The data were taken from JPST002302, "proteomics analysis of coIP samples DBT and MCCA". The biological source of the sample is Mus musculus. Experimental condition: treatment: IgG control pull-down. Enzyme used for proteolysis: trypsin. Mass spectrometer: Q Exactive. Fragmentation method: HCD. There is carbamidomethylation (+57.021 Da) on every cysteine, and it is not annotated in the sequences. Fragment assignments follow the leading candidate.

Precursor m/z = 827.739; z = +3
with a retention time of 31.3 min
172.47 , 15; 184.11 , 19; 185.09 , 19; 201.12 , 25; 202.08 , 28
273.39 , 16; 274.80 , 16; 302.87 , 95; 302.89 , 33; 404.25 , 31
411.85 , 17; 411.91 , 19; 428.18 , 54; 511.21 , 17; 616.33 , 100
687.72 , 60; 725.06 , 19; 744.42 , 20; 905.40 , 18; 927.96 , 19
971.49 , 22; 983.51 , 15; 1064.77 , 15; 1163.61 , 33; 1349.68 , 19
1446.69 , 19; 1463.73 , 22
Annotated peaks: 185.09 [b2], 201.12 [IS internal], 202.08 [SN internal], 404.25 [y4], 428.18 [b4], 616.33 [y6], 744.42 [y7], 905.40 [b8], 983.51 [y9-NH3], 1163.61 [y10], 1349.68 [y11], 1446.69 [y12-NH3], 1463.73 [y12]
Likeliest peptide: [+26.0157]-ASQDISNYLNWYQQKPDGTVK
Estimated confidence: uncertain
Lower-ranked matches: n/a
Observed mass: 2480.195 Da